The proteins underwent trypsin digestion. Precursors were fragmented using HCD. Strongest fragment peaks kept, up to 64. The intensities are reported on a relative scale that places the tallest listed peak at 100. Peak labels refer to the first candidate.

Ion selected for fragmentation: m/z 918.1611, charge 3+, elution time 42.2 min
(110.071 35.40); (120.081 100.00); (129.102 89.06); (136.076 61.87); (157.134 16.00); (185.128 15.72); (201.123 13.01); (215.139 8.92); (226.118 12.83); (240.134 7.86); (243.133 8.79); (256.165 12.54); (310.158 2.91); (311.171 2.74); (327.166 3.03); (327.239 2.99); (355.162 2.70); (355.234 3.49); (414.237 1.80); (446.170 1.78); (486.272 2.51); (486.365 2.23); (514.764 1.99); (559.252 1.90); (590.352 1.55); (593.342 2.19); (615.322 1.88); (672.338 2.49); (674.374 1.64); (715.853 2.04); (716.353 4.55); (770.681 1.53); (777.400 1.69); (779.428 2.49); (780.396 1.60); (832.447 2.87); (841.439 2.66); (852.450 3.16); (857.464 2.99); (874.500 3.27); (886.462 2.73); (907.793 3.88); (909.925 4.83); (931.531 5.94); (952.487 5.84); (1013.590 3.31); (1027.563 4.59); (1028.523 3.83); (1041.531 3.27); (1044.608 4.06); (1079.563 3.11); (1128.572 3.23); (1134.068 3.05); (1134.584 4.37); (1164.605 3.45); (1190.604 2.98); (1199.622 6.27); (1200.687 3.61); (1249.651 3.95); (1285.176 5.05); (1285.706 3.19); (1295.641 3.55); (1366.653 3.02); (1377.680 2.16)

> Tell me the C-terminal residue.
That is lysine (K).

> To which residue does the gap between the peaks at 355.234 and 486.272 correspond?
They sit 131.038 apart, and that matches methionine (M) (residue mass 131.040).

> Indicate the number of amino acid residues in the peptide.
Length: 25 residues.

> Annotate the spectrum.
y1-H2O = 129.102 | immonium H = 110.071 | a2 = 157.134 | b2 = 185.128 | b3 = 256.165 | y21^2 = 1199.622 | y8 = 931.531 | y9 = 1044.608 | y11 = 1200.687 | b12 = 1295.641 | b4 = 355.234 | y7 = 874.500 | b10 = 1079.563 | b21^2 = 1134.068 | y7-NH3 = 857.464 | a4 = 327.239 | b22^2 = 1190.604 | b5 = 486.272 | y4 = 486.365 | internal-KEGV = 414.237 | internal-GC[Carbamidomethyl]LD = 446.170

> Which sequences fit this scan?
ALAVMVDHLESEKEGVIGC[Carbamidomethyl]LDLILK (99%)

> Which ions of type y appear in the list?
y4, y7, y8, y9, y11 and y21.

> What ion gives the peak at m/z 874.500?
The peak at m/z 874.500 is y7: the last 7 residues (CLDLILK), charge 1+.

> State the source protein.
Cytoskeleton-associated protein 5 (CKAP5, Q14008), residues 1223 to 1247.